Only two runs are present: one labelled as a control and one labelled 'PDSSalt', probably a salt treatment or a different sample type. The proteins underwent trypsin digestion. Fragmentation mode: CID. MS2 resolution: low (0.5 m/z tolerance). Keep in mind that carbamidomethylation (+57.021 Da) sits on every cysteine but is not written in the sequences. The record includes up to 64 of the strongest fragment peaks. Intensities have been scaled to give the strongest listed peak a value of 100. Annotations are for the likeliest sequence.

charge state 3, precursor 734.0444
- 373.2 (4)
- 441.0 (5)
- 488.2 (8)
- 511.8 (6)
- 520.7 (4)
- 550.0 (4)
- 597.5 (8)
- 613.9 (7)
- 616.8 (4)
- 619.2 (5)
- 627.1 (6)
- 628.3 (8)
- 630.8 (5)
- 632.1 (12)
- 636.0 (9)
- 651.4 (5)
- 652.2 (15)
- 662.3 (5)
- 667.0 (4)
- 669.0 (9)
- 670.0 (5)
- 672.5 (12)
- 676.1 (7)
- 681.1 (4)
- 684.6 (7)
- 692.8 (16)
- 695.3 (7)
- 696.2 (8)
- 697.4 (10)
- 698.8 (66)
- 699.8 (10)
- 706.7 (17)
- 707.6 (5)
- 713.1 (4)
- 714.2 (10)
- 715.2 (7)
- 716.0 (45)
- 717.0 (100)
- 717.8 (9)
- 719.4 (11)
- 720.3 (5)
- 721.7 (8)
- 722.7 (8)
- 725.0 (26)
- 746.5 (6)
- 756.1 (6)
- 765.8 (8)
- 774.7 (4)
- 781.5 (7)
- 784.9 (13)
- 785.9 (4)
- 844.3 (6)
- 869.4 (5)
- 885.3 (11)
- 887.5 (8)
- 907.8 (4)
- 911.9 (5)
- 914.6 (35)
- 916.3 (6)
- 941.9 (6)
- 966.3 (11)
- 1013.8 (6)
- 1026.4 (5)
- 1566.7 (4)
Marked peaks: 632.1 is y6, 887.5 is y9, 914.6 is y17^2, 373.2 is b4, 692.8 is b13^2, 784.9 is b15^2, 885.3 is b17^2, 869.4 is y9-18, 719.4 is b14-18^2
Ranked matches: {"SGDIPPYPEMILAAIEALGDK": "30%", "SGDIPPYPEMIIAAIEALGDK": "30%"}
Neutral mass: 2199.111 Da